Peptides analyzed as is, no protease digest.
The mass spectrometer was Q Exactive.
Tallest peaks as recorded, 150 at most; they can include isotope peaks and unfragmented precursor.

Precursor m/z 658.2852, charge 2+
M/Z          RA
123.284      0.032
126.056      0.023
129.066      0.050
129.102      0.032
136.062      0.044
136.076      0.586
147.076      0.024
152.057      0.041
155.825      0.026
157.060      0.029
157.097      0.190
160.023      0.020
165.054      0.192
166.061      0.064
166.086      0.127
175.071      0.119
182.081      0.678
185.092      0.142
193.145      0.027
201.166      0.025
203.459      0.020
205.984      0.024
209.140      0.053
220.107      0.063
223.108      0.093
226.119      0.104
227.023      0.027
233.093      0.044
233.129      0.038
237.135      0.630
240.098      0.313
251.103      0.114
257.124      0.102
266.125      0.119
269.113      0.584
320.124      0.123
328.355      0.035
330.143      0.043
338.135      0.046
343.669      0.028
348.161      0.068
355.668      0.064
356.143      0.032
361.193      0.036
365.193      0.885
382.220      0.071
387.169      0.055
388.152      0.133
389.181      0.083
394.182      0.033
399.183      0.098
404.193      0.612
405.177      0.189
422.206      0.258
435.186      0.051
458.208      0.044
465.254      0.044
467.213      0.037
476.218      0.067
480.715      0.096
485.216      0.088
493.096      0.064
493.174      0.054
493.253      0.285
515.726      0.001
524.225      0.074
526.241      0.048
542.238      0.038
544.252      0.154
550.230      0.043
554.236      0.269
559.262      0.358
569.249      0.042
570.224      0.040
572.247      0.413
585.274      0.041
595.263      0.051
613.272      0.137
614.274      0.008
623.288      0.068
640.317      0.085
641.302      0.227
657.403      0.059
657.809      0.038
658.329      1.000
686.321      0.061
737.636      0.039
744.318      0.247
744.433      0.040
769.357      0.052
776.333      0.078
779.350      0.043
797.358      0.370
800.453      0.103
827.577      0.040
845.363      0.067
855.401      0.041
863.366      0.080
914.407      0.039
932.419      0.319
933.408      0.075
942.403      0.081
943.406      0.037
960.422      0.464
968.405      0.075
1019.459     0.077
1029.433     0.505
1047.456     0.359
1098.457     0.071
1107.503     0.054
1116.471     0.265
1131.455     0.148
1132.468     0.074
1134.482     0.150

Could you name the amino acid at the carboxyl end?
Tyrosine, written Y.

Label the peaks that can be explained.
y1 +Y 182.081, y2 +S 269.113, y3 +S 356.143, y6 +PQY 744.318, y8 +SH 968.405, b2 +SP 185.092, b3 +Y 348.161, b4 +S 435.186, b5 +H 572.247, b7 +PQ 797.358, b7 2+ 399.183, b8 +Y 960.422, b8 2+ 480.715, b9 +S 1047.456, b9 2+ 524.225, b10 +S 1134.482, y2-H2O 251.103, y3-H2O 338.135, y7-H2O 863.366, b3-H2O 330.143, b5-H2O 554.236, b7-H2O 779.350, b8-H2O 942.403, b9-H2O 1029.433, b9-NH3 2+ 515.726, b10-H2O 1116.471, a2 157.097, a5 544.252, a7 769.357, a9 1019.459, internal SS-CO 147.076, internal SS-H2O 157.060, internal SS 175.071, internal PQ 226.119, internal PQY 389.181, internal PYSH 485.216, internal HPQY 526.241, Imm-Y 136.076, b8-H2O iso1 943.406

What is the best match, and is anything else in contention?
SPYSHPQYSSY (0.99)

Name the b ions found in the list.
b2, b3, b4, b5, b7, b8, b9 and b10.

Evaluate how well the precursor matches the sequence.
Calculated m/z: 658.2831; error: +3.2 ppm.

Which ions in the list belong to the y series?
y1, y2, y3, y6 and y8.